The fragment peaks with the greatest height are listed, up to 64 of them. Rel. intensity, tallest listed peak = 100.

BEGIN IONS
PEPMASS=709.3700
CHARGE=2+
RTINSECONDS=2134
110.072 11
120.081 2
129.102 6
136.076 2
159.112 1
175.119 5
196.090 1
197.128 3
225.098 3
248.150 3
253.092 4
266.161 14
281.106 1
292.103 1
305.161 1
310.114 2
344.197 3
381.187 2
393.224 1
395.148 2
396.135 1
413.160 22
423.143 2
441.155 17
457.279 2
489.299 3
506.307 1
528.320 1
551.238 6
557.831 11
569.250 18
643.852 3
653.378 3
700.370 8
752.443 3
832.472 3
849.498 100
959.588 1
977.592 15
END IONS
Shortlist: {"MGDHKPVFLAFR": 0.90}
Elemental formula: C66H100N18O15S; Error: -5.8 ppm; Bonds covered: 9 of 11; From protein: Inositol polyphosphate-5-phosphatase A (INPP5A, Q14642); Residues: 382-393; Organism: Homo sapiens; Stretches of unproven order: G2-D3, A10-F11
Annotation:
mz,ion
110.072,imm H
120.081,imm F
175.119,y1
197.128,int. PV
225.098,int. DH-CO
253.092,int. DH
266.161,int. HK
305.161,y2-NH3
310.114,int. GDH
344.197,int. PVF
381.187,int. DHK
393.224,y3
413.160,a4
423.143,b4-H2O
441.155,b4
457.279,int. PVFL
489.299,y8^2
506.307,y4
528.320,int. PVFLA
551.238,b5-H2O
557.831,y9^2
569.250,b5
643.852,y11^2
653.378,y5
700.370,precursor-H2O^2
752.443,y6
832.472,y7-NH3
849.498,y7
977.592,y8

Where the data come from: The sample was taken from Homo sapiens. The experiment used HCD for fragmentation.